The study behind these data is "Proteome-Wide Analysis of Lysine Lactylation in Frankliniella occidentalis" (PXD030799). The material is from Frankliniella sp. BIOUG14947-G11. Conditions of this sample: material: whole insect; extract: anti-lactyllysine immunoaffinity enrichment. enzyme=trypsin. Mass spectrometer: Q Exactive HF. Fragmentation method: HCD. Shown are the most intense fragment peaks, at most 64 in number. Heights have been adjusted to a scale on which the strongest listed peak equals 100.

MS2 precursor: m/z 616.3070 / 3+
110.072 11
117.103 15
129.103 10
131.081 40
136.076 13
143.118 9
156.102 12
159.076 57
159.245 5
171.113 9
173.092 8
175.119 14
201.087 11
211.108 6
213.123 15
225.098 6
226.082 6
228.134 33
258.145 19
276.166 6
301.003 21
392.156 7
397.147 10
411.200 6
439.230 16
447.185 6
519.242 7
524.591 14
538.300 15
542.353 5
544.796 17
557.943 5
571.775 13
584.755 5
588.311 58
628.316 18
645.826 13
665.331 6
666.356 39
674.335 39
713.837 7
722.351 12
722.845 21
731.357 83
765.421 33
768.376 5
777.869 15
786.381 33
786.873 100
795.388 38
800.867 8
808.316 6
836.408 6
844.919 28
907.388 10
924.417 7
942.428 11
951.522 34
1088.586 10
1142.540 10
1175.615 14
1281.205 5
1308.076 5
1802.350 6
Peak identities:
| m/z | ion |
|---|---|
| 175.119 | y1 |
| 276.166 | y2 |
| 439.230 | y3 |
| 538.300 | y4 |
| 666.356 | y5 |
| 765.421 | y6 |
| 951.522 | y7 |
| 1088.586 | y8 |
| 544.796 | y8++ |
| 1175.615 | y9 |
| 588.311 | y9++ |
| 645.826 | y10++ |
| 674.335 | y11++ |
| 731.357 | y12++ |
| 795.388 | y13++ |
| 844.919 | y14++ |
| 159.076 | b2 |
| 258.145 | b3 |
| 786.381 | b14++ |
| 665.331 | y11-H2O++ |
| 722.351 | y12-H2O++ |
| 722.845 | y12-NH3++ |
| 786.873 | y13-NH3++ |
| 836.408 | y14-NH3++ |
| 777.869 | b14-NH3++ |
| 131.081 | a2 |
| 143.118 | AV-CO internal |
| 171.113 | AV internal |
| 225.098 | SH internal |
| 228.134 | VQ internal |
| 397.147 | GDSH internal |
| 411.200 | SHK(+58.01) internal |
| 110.072 | imm. H |
| 136.076 | imm. Y |
Best hit: SAVQNGDSHK(+58.01)VQVYTR (0.75)